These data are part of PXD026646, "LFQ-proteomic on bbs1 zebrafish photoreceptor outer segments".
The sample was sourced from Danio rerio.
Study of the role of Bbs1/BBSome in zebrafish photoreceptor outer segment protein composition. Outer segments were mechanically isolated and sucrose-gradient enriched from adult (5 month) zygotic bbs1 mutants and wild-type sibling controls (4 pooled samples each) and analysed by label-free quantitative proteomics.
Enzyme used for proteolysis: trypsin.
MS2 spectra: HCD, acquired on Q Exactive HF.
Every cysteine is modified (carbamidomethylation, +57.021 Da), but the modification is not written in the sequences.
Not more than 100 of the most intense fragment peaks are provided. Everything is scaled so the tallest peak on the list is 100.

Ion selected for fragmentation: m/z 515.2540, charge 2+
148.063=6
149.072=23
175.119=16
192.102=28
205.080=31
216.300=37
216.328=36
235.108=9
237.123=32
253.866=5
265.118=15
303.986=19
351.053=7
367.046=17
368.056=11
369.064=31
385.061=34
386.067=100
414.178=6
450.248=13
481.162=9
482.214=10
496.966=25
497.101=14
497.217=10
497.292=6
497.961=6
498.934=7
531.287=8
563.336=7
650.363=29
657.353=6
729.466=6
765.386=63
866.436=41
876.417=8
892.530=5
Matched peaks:
175.119: y1
237.123: a2
265.118: b2
450.248: y3
563.336: y4
650.363: y5
765.386: y6
866.436: y7
Peptide candidates:
#1 YTDSLQFR, 0.99
PTMs: none | Formula: C46H68N12O15 | Theoretical neutral mass: 1028.4927 Da | Share of listed intensity explained: 29% | Backbone bonds with an ion: 6 of 7 | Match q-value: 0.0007 | Neutral mass: 1028.493 Da | Residues whose order the peaks leave open: Q6-F7